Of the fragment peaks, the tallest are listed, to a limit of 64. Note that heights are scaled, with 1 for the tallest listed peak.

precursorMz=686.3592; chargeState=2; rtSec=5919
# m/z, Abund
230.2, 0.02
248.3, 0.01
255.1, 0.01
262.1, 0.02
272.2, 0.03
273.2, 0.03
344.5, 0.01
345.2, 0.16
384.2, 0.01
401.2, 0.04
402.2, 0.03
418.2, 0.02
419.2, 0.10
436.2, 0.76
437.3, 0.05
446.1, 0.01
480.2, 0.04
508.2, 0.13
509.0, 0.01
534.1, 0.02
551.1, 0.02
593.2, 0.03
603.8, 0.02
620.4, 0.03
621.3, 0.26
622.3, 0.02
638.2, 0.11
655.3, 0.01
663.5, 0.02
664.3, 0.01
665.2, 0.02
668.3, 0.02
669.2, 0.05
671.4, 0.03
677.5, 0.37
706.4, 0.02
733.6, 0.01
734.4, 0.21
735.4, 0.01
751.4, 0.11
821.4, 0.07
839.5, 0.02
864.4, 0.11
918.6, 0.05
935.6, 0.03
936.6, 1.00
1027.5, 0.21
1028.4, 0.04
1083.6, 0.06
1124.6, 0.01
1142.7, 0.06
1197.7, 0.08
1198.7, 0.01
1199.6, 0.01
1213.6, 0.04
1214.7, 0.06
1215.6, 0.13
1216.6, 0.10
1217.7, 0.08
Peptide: (tmt)-DYLISDFNR, near certain
PTMs: a TMT 6/10/11-plex tag on the N-terminus | Theoretical neutral mass: 1370.7033 Da | Error: +0.4 ppm | Matched intensity: 80% | Bond coverage: 8 of 8 | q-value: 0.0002 | Protein: F-actin-capping protein subunit beta (PAPYR_4330, A0ABQ8UK54) | Taxon: Paratrimastix pyriformis | Residues the ladder does not order: none
Ion assignments: y3 at 436.2, y4 at 551.1, y5 at 638.2, y6 at 751.4, y7 at 864.4, y8 at 1027.5, b1 at 345.2, b2 at 508.2, b3 at 621.3, b4 at 734.4, b5 at 821.4, b6 at 936.6, b7 at 1083.6, b8 at 1197.7, y2-NH3 at 272.2, y3-NH3 at 419.2, b6-H2O at 918.6, a2 at 480.2, a3 at 593.2, precursor-H2O^2 at 677.5, y3 isotope at 437.3, b3 isotope at 622.3, b4 isotope at 735.4, y8 isotope at 1028.4, b8 isotope at 1198.7

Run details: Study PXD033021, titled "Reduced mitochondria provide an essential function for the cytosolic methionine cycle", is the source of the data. The sample was sourced from Paratrimastix pyriformis. Conditions of this sample: material: cells; tmt channels: differential centrifugation subcellular fractions (LOPIT). Protease: trypsin. Note that the data were acquired on Orbitrap Fusion with CID fragmentation. Fragment masses are of low resolution, good to about 0.5 m/z.